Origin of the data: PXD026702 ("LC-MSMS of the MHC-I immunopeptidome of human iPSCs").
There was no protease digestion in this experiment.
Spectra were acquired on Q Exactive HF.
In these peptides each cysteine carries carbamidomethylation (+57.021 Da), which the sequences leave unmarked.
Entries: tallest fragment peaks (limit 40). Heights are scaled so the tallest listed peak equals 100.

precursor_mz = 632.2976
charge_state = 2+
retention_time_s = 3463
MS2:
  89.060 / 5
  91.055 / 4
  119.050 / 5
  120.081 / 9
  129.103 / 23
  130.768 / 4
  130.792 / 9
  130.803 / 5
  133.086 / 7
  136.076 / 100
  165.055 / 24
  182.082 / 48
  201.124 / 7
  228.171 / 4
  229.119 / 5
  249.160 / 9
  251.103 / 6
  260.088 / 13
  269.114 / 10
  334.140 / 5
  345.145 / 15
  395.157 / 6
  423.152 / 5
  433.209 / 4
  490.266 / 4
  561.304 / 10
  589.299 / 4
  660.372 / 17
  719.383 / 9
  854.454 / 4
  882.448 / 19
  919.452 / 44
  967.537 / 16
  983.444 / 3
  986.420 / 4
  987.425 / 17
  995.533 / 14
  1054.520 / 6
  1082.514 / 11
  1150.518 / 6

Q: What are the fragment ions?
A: 120.081 -> immonium F | 136.076 -> immonium Y | 182.082 -> y1+ | 228.171 -> b2+ | 260.088 -> int(SGD) | 334.140 -> int(FDA) | 345.145 -> y2+ | 423.152 -> int(SGDY) | 433.209 -> int(FDAV) | 490.266 -> b4+ | 561.304 -> b5+ | 660.372 -> b6+ | 919.452 -> b9+ | 1054.520 -> a10+ | 1082.514 -> b10+

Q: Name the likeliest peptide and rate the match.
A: VKFDAVSGDYY, 0.99

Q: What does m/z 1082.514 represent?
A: The ion b10+ accounts for m/z 1082.514: the first 10 residues (VKFDAVSGDY), charge 1+.

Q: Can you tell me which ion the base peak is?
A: That's immonium Y at m/z 136.076, in other words the immonium ion of tyrosine.

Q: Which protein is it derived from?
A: Putative lipid scramblase CLPTM1 (CLPTM1, O96005), residues 266 to 276.